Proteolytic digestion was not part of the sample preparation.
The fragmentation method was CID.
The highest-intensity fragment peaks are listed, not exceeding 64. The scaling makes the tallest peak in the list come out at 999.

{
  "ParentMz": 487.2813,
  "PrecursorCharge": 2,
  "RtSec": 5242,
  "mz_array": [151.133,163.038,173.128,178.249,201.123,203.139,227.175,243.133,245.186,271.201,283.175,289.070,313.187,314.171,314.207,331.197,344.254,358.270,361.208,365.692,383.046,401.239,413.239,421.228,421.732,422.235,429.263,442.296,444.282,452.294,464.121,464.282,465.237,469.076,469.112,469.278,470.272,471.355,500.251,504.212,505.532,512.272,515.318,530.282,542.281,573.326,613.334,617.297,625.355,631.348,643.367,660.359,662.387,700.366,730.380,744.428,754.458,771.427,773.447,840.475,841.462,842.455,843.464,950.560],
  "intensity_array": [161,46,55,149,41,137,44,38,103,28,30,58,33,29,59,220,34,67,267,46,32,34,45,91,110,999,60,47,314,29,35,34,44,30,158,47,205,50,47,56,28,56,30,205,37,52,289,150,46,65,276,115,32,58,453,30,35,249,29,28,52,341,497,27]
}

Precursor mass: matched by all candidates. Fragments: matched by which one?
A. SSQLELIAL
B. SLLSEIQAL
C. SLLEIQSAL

B, which is SLLSEIQAL. How many b and y ions does each candidate match? 3 for A, 13 for B and 7 for C.

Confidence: very high, 99%
Peak assignments: {"a2": 173.128, "b2": 201.123, "y2": 203.139, "y3-H2O": 313.187, "y3-NH3": 314.171, "b3": 314.207, "y3": 331.197, "b4": 401.239, "y4": 444.282, "b5-H2O": 512.272, "b5": 530.282, "y5": 573.326, "b6-H2O": 625.355, "b6": 643.367, "y6": 660.359, "b7": 771.427, "y7": 773.447, "b8": 842.455}